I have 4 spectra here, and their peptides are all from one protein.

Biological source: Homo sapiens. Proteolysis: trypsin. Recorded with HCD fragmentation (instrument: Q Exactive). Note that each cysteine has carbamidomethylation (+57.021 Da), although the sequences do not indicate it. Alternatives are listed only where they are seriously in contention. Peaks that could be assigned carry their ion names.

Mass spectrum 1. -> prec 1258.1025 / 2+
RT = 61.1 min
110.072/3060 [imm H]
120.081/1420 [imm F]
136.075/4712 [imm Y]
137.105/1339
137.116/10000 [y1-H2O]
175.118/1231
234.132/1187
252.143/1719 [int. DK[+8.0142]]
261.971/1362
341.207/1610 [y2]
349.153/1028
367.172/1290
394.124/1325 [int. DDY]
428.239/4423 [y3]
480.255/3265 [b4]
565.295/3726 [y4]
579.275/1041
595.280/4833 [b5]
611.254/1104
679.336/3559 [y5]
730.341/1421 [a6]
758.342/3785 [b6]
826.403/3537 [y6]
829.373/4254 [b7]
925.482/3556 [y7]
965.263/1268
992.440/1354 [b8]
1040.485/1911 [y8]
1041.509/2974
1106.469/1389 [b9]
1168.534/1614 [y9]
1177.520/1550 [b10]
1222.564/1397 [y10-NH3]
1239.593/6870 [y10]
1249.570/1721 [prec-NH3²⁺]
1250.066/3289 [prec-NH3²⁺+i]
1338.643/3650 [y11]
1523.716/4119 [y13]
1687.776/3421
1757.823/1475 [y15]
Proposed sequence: LDK[+8.0142]DDYAYNAVAQDVFNHSWK[+8.0142] 99%

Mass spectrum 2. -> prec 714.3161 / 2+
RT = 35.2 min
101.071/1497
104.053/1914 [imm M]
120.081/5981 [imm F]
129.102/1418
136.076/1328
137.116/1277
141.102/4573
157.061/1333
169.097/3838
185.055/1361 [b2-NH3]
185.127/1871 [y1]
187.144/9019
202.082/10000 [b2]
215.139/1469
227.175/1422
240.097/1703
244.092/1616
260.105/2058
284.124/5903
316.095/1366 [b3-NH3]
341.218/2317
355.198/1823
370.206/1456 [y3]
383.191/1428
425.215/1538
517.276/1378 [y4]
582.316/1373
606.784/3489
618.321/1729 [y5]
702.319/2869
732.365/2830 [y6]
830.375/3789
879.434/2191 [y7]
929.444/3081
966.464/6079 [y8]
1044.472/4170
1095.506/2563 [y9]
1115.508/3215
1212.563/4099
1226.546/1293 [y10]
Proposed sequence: SNMESFNTFANR[+10.0083] 99%

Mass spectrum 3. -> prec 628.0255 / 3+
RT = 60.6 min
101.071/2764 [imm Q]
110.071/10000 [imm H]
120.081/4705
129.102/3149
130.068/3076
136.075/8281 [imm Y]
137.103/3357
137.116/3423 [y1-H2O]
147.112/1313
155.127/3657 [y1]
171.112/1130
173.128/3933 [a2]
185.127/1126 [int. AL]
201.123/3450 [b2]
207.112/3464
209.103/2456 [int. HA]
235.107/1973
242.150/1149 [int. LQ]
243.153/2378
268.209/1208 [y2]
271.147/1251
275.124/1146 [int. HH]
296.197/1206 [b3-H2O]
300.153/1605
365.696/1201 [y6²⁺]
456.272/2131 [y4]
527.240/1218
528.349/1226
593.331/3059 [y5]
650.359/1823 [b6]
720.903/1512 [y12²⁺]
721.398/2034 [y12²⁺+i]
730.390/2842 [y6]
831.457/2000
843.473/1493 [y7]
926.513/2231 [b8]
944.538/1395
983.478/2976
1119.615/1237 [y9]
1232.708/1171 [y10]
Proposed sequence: ISLQHALYLLHHGMLK[+8.0142] 99%

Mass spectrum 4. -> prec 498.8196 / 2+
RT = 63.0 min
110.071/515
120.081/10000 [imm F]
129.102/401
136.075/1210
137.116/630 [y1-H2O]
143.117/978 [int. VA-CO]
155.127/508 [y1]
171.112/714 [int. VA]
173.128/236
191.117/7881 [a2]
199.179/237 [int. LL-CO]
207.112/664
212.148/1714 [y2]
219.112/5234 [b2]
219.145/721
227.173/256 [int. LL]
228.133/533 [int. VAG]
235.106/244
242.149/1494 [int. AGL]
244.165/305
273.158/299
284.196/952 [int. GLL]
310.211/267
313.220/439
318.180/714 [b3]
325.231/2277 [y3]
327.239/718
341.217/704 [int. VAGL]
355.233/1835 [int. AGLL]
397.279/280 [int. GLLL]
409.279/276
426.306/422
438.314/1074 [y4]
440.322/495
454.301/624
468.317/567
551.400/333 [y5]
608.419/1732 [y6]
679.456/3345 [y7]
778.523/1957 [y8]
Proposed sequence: AFVAGLLLGK[+8.0142] 99%

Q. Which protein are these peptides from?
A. TATA box-binding protein-associated factor RNA polymerase I subunit A (TAF1A, Q15573).

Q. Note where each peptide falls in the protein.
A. SNMESFNTFANR (113-124), ISLQHALYLLHHGMLK (136-151), LDKDDYAYNAVAQDVFNHSWK (201-221), AFVAGLLLGK (404-413).

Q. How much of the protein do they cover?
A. They account for 59 of the protein's 450 residues (13%).